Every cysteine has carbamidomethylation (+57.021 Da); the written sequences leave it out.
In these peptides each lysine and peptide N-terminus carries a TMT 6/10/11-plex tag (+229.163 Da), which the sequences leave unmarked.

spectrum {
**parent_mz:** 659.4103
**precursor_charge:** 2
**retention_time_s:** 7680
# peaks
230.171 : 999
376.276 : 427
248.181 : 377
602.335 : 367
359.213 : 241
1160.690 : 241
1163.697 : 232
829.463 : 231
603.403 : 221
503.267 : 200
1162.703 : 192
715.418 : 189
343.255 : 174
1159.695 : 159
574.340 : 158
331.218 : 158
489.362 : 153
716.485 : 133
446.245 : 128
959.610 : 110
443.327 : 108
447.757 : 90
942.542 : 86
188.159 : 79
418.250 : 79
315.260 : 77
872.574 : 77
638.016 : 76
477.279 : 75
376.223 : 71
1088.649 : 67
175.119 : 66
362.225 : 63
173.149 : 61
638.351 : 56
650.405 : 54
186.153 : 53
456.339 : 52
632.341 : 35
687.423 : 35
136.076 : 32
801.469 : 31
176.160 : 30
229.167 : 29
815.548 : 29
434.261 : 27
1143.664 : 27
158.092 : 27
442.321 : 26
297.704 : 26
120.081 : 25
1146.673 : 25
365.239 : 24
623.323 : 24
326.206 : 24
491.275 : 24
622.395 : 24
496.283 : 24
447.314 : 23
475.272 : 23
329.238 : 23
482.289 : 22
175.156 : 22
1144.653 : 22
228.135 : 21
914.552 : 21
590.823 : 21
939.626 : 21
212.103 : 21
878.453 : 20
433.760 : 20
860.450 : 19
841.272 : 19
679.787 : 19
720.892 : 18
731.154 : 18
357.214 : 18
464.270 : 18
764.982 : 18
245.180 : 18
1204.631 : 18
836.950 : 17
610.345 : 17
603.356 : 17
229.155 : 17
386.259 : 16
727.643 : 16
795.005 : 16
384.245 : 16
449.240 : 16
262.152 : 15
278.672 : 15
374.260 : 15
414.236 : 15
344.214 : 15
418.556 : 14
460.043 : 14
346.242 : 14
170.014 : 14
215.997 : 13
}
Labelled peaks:
376.276	y1
489.362	y2
603.403	y3
716.485	y4
815.548	y5
872.574	y6
959.610	y7
359.213	b1
446.245	b2
503.267	b3
602.335	b4
715.418	b5
829.463	b6
942.542	b7
331.218	a1
418.250	a2
475.272	a3
574.340	a4
687.423	a5
801.469	a6
914.552	a7
650.405	precursor-18^2
357.214	internal-SGVI
230.171	cleaved tag
First choice: ESGVINLK
Certainty: 0.99
Close rivals: none in contention
Modified residues: only the fixed ones; Theoretical neutral mass: 1316.8069 Da; Mass error: -0.7 ppm; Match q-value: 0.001; From protein: ATP synthase F(1) complex subunit beta, mitochondrial (ATP5F1B, P06576); Protein's organism: Homo sapiens; Measured neutral mass: 1316.806 Da; Specificity: one end was not made by the enzyme

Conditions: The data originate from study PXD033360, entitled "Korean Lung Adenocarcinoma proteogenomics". Taxon: Homo sapiens. Sample details: material: lung tissue; clinical group: never-smoker lung adenocarcinoma without EGFR or ALK alteration; extract: tryptic peptides, high-pH reversed-phase fraction, global proteome; fraction: 23. Protease: trypsin. The fragmentation method was HCD, and the measurements were made on Q Exactive.